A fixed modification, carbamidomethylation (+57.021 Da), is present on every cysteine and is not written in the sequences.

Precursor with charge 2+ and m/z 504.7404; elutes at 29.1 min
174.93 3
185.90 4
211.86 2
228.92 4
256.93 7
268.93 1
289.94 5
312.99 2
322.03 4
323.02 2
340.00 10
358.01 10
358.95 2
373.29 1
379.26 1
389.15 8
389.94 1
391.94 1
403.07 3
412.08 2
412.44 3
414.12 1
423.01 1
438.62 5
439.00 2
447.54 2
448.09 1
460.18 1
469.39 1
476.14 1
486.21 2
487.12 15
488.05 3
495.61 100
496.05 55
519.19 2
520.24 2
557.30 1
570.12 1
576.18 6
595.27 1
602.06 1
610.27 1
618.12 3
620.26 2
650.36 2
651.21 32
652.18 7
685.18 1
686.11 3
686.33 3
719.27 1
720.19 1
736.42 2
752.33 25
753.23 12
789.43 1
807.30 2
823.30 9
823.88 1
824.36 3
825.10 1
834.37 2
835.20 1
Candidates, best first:
  GGAATFDVDR 0.99
Mods: none | Error: -1.0 ppm | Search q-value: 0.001
Labelled peaks: 174.93 (y1); 185.90 (b3); 228.92 (a4); 256.93 (b4); 289.94 (y2); 340.00 (b5-18); 358.01 (b5); 358.95 (b5+i); 389.15 (y3); 412.08 (y7^2); 487.12 (b6-18 or y4-17); 495.61 (prec-18^2); 651.21 (y5); 652.18 (y5+i); 752.33 (y6); 753.23 (y6+i); 823.30 (y7)

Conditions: The sample is from Rhizobium cf. leguminosarum. The proteins were cleaved with trypsin. Note that the data were acquired on LTQ Orbitrap Elite with CID fragmentation. Fragment m/z values are accurate only to about 0.5.